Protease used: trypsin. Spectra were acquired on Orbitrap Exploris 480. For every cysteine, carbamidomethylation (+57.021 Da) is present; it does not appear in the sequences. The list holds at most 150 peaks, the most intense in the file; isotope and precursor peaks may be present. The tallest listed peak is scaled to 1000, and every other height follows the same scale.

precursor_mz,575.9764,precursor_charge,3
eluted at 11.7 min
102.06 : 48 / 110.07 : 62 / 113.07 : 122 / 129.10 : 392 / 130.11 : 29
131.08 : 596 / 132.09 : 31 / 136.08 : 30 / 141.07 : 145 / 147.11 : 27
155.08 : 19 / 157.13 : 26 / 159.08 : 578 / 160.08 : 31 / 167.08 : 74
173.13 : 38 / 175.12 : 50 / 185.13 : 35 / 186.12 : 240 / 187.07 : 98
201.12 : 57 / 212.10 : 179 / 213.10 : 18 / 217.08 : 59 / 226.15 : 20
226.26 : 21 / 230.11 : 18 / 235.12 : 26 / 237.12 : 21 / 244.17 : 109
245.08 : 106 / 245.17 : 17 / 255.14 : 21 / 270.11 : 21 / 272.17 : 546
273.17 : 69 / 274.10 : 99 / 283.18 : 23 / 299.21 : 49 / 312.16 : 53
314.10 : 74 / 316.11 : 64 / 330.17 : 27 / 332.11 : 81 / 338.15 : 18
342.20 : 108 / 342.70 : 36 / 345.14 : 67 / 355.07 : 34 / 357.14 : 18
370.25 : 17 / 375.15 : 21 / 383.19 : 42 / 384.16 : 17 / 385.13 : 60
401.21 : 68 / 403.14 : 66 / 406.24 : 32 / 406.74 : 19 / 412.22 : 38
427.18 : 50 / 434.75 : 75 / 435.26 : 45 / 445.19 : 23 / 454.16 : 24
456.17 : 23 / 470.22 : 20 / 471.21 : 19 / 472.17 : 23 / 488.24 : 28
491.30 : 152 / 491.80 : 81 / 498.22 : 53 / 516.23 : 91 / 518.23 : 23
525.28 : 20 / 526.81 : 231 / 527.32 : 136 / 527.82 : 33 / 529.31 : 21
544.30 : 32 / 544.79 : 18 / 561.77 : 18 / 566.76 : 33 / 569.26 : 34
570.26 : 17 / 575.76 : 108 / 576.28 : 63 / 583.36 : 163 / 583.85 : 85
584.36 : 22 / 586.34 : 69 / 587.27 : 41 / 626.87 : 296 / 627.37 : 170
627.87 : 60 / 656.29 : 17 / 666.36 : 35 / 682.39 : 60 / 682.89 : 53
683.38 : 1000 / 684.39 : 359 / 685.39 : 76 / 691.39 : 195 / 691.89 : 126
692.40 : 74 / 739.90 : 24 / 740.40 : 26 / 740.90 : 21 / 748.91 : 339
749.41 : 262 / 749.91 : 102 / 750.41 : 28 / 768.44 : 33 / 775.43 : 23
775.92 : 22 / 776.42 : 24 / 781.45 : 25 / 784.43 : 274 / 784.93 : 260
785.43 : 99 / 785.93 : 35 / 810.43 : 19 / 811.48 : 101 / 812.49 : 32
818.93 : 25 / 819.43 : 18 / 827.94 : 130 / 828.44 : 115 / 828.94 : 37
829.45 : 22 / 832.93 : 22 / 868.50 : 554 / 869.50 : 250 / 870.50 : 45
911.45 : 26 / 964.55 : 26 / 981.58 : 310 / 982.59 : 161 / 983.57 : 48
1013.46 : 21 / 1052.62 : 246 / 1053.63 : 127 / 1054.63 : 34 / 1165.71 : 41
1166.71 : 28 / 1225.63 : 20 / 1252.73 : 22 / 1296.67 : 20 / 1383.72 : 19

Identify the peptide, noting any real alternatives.
ASADESLALGKPGKEPR
Chance of being right: 99%

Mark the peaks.
imm(E) 102.06, a_2+ 131.08, a_2+ iso1 132.09, b_2-H2O+ 141.07, int. PG 155.08, int. LA-CO 157.13, b_2+ 159.08, b_2+ iso1 160.08, int. SL-CO 173.13, y_1+ 175.12, int. LA 185.13, int. GK 186.12, int. AD 187.07, int. SL 201.12, b_3-H2O+ 212.10, b_3-H2O+ iso1 213.10, int. ES 217.08, int. KP 226.15, b_3+ 230.11, int. DE 245.08, y_2-NH3+ 255.14, y_2+ 272.17, y_2+ iso1 273.17, int. SAD 274.10, int. GKP 283.18, int. LGK 299.21, int. ESL-H2O 312.16, int. DES-H2O 314.10, int. ADE 316.11, int. ESL 330.17, int. DES 332.11, y_6++ 342.20, y_6++ iso1 342.70, b_4+ 345.14, int. ALGK 370.25, int. SADE 403.14, y_7++ 406.24, y_7++ iso1 406.74, int. PGKE 412.22, y_8++ 434.75, y_8++ iso1 435.26, int. DESL 445.19, b_5-H2O+ 456.17, y_9++ 491.30, y_9++ iso1 491.80, y_10++ 526.81, y_10++ iso1 527.32, y_10++ iso2 527.82, y_4+ 529.31, y_11++ 583.36, y_11++ iso1 583.85, y_5+ 586.34, y_12++ 626.87, y_12++ iso1 627.37, y_12++ iso2 627.87, b_7-H2O+ 656.29, y_6-NH3+ 666.36, y_13-H2O++ 682.39, y_13-H2O++ iso1 682.89, y_6+ 683.38, y_6+ iso1 684.39, y_6+ iso2 685.39, y_13++ 691.39, y_13++ iso1 691.89, y_13++ iso2 692.40, y_14-H2O++ 739.90, y_14-NH3++ 740.40, y_14-NH3++ iso1 740.90, y_14++ 748.91, y_14++ iso1 749.41, y_14++ iso2 749.91, y_14++ iso3 750.41, y_15-H2O++ 775.43, y_15-NH3++ 775.92, y_15-NH3++ iso1 776.42, y_15++ 784.43, y_15++ iso1 784.93, y_15++ iso2 785.43, y_15++ iso3 785.93, y_7+ 811.48, y_7+ iso1 812.49, y_16-H2O++ 818.93, y_16-H2O++ iso1 819.43, y_16++ 827.94, y_16++ iso1 828.44, y_16++ iso2 828.94, y_16++ iso3 829.45, y_8+ 868.50, y_8+ iso1 869.50, y_8+ iso2 870.50, y_9-NH3+ 964.55, y_9+ 981.58, y_9+ iso1 982.59, y_10+ 1052.62, y_10+ iso1 1053.63, y_10+ iso2 1054.63, y_11+ 1165.71, y_11+ iso1 1166.71, y_12+ 1252.73

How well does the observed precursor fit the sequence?
The calculated m/z is 575.9758, so the error is +1.0 ppm.

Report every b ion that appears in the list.
b2, b3 and b4.